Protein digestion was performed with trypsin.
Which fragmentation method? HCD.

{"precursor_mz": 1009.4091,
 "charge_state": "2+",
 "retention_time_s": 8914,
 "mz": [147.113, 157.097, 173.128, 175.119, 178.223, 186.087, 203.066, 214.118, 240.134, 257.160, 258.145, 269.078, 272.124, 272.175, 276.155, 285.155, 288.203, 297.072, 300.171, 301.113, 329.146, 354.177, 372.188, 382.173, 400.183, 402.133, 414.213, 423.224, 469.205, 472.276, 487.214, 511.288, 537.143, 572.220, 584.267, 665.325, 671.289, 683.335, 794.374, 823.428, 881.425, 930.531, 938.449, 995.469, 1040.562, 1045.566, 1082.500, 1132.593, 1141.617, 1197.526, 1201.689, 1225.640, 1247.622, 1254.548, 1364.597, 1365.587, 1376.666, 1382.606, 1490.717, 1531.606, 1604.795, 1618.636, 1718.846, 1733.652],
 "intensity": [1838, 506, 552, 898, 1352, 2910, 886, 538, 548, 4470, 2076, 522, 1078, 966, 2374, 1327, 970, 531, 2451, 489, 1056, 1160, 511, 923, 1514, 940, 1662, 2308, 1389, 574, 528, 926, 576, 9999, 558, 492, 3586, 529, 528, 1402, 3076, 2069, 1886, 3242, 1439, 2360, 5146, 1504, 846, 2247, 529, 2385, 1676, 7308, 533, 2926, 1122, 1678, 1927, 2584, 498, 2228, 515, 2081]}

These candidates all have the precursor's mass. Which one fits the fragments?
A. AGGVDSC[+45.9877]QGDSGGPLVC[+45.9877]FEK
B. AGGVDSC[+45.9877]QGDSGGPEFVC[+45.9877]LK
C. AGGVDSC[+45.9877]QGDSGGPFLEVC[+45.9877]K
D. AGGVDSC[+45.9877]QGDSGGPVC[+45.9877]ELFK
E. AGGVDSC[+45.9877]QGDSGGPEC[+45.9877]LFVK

The answer is A.

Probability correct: 0.99
Identified fragments: 147.113 [y(1)]; 276.155 [y(2)]; 423.224 [y(3)]; 572.220 [y(4)]; 671.289 [y(5)]; 881.425 [y(7)]; 938.449 [y(8)]; 995.469 [y(9)]; 1082.500 [y(10)]; 1197.526 [y(11)]; 1254.548 [y(12)]; 1382.606 [y(13)]; 1531.606 [y(14)]; 1618.636 [y(15)]; 1733.652 [y(16)]; 186.087 [b(3)]; 285.155 [b(4)]; 400.183 [b(5)]; 487.214 [b(6)]; 258.145 [y(2)-H2O]; 1364.597 [y(13)-H2O]; 1365.587 [y(13)-NH3]; 382.173 [b(5)-H2O]; 469.205 [b(6)-H2O]; 257.160 [a(4)]; 372.188 [a(5)]; 157.097 [internal GV]; 203.066 [internal DS]; 214.118 [internal GGV]; 269.078 [internal C[+45.9877]F-CO]; 272.124 [internal GVD]; 297.072 [internal C[+45.9877]F]; 301.113 [internal QGD]; 329.146 [internal GGVD]